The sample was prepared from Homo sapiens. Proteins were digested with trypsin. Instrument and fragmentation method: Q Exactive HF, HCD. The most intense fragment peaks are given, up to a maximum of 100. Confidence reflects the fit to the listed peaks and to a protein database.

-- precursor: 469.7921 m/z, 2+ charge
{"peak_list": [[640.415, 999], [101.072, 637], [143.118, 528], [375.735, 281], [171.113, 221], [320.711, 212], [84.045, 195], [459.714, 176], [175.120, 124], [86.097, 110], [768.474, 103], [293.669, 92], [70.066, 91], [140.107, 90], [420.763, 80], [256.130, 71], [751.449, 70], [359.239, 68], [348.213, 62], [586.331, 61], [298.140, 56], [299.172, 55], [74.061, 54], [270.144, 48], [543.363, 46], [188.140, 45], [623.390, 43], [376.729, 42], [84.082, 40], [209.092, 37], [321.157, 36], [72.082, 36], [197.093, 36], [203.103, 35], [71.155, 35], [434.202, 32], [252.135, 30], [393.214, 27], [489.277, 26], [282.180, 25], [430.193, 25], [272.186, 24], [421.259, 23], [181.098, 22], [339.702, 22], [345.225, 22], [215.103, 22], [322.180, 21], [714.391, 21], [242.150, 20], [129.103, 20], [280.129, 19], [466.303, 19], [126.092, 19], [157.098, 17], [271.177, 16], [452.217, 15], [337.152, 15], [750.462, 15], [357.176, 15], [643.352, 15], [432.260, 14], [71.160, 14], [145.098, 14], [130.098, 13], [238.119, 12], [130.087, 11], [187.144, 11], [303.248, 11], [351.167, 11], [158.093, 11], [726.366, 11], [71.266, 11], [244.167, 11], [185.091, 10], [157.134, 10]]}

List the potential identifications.
GLQPK(prop)K(prop)R
Match confidence: 90%

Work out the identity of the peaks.
m/z 70.066: immonium P
m/z 84.045: immonium Q-NH3
m/z 86.097: immonium L/I
m/z 101.072: immonium Q
m/z 143.118: a2
m/z 158.093: y1-NH3
m/z 171.113: b2
m/z 175.120: y1
m/z 242.150: internal LQ
m/z 271.177: a3
m/z 282.180: internal PK(prop)
m/z 299.172: b3
m/z 320.711: y4^2+
m/z 359.239: y2
m/z 466.303: internal PK(prop)K(prop)
m/z 543.363: y3
m/z 623.390: y4-NH3
m/z 640.415: y4
m/z 751.449: y5-NH3
m/z 768.474: y5